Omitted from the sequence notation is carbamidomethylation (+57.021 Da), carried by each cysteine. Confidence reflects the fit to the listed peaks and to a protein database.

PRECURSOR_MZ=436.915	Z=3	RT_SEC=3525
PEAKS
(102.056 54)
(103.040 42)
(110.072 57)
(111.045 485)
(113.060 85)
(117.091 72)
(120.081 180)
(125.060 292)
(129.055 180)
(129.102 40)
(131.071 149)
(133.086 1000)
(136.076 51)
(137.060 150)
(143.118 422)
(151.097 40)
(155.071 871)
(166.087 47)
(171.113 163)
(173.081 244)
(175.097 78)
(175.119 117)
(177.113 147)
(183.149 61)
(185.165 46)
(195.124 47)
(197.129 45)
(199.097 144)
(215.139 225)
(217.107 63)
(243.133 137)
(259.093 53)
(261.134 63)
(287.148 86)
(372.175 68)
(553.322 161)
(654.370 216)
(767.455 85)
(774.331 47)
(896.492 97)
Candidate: AVLEEITGALHR
Estimated probability: 99%
Modified residues: none | Elemental formula: C57H97N17O18 | Explained intensity: 21% | Cleavages seen: 6 of 11 | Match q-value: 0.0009 | Measured neutral mass: 1307.723 Da | Stretches of unproven order: A1-V2, L3-E4, G8-H11
Interpreted peaks: {"102.06": "Imm-E", "110.07": "Imm-H", "143.12": "a2", "171.11": "b2", "175.12": "y1", "553.32": "y5", "654.37": "y6", "767.46": "y7", "896.49": "y8"}

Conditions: The enzyme used for digestion was trypsin. Recorded with HCD fragmentation (instrument: Q Exactive).